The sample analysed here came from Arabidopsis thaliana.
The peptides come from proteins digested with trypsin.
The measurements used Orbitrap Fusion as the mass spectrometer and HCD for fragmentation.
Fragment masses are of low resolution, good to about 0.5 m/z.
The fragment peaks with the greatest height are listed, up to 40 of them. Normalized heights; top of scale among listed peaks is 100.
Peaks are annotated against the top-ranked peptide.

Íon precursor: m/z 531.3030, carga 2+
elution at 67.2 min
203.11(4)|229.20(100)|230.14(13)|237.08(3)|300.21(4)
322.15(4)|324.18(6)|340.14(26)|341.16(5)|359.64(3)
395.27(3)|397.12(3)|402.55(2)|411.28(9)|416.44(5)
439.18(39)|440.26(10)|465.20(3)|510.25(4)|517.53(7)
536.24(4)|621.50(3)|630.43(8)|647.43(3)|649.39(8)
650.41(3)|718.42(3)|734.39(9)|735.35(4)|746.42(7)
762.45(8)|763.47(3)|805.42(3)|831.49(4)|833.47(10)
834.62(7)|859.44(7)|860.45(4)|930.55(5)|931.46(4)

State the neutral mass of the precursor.
With 1.00728 as the proton mass, (m/z − 1.00728) × 2 = 1060.591 Da.

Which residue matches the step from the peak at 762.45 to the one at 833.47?
Peak-to-peak difference 71.02; matches alanine (A), residue mass 71.04.

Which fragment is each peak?
229.20 → y2+ +PL
300.21 → y3+ +A
203.11 → b2+ +DS
340.14 → b3+ +H
439.18 → b4+ +V
536.24 → b5+ +P
649.39 → b6+ +I
762.45 → b7+ +L
833.47 → b8+ +A
930.55 → b9+ +P
395.27 → y4-H2O+
322.15 → b3-H2O+
411.28 → a4+
734.39 → a7+
440.26 → b4+ isotope
650.41 → b6+ isotope
763.47 → b7+ isotope
834.62 → b8+ isotope
931.46 → b9+ isotope

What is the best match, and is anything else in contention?
DSHVPILAPL
Confidence: high